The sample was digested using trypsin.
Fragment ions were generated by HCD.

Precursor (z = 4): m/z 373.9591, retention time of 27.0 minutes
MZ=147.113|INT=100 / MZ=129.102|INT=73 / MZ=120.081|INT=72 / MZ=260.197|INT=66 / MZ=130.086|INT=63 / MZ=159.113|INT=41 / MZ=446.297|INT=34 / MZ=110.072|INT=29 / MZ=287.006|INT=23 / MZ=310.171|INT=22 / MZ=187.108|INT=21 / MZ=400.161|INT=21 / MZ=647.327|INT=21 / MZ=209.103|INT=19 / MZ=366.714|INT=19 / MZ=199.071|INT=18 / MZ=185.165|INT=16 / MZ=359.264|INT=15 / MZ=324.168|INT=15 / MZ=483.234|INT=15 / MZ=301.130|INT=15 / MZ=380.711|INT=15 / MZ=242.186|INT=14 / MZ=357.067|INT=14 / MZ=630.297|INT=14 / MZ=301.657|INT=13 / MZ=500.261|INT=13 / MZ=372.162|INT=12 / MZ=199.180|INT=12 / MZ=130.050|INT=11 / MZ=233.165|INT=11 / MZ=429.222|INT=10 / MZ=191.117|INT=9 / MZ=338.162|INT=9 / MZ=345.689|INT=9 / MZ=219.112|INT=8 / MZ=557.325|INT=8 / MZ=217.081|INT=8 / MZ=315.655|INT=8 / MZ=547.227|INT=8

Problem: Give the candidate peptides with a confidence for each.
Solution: {"KYHAFLASESVIK": "99%"}

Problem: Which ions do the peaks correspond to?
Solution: 147.11 -> y1, 260.20 -> y2, 359.26 -> y3, 446.30 -> y4, 429.22 -> b3, 500.26 -> b4, 647.33 -> b5, 324.17 -> b5^2, 380.71 -> b6^2, 129.10 -> y1-18, 130.09 -> y1-17, 242.19 -> y2-18, 557.33 -> y5-18, 483.23 -> b4-17, 630.30 -> b5-17, 315.66 -> b5-17^2, 159.11 -> internal SV-28, 187.11 -> internal SV, 191.12 -> internal AF-28, 199.07 -> internal SE-18, 209.10 -> internal HA, 217.08 -> internal SE, 219.11 -> internal AF, 301.13 -> internal YH, 110.07 -> imm. H, 120.08 -> imm. F

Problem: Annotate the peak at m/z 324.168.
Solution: m/z 324.168 is assigned as b5^2, that is, the first 5 residues (KYHAF), charge 2+.

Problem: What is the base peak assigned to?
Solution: The peak at m/z 147.113 is assigned to y1, which represents the last residue (K), charge 1+.

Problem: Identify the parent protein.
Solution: Large ribosomal subunit protein uL1z (RPL10AA, Q8VZB9), residues 105 to 117.